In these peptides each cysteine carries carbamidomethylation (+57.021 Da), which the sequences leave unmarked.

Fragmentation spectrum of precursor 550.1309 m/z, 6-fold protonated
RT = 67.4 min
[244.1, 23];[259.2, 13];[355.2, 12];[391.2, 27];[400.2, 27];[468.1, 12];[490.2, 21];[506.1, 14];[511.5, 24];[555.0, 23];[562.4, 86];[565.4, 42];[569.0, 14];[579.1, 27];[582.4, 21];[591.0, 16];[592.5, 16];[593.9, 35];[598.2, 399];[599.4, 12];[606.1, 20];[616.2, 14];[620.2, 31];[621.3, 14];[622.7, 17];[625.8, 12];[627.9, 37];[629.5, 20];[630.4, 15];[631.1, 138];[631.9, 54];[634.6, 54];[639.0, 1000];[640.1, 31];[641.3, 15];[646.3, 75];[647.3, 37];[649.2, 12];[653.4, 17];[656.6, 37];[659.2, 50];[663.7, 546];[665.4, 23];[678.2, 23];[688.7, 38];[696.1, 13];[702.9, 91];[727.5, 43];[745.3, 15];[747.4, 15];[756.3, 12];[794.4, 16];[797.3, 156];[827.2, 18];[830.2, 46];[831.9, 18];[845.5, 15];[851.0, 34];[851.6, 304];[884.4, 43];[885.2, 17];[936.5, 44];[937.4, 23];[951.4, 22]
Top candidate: TASAHLKGGAKRVIISAPSKDAPMYVVGVNEE
Probability: 0.90
Modified residues: none | Molecular formula: C144H239N41O45S | Error: +0.7 ppm | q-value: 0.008 | Measured neutral mass: 3294.742 Da | Order taken from the database: T1-Y25, V27-G28, N30-E32
Fragment matches:
391.2	y3
490.2	y4
646.3	y6
647.3	y6 isotope
851.6	b25^3

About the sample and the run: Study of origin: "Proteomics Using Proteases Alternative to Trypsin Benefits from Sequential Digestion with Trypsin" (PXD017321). Taxonomy: Schizosaccharomyces pombe OY26. Cells lysed in RIPA with protease inhibitors, short in-gel run on 4-12% Bis-Tris gel, reduction/alkylation, in-gel digestion (AspN or GluC, 16 h), C18 StageTip desalting; nanoLC C18 110 min gradient, Orbitrap Elite, top-20 CID in ion trap. Conditions of this sample: strain: oy26; material: whole cell lysate; extract: in-gel digest with GluC. Digestion protease: Glu-C. The instrument was LTQ Orbitrap Elite, and the fragmentation method was CID. Fragment m/z values are accurate only to about 0.5.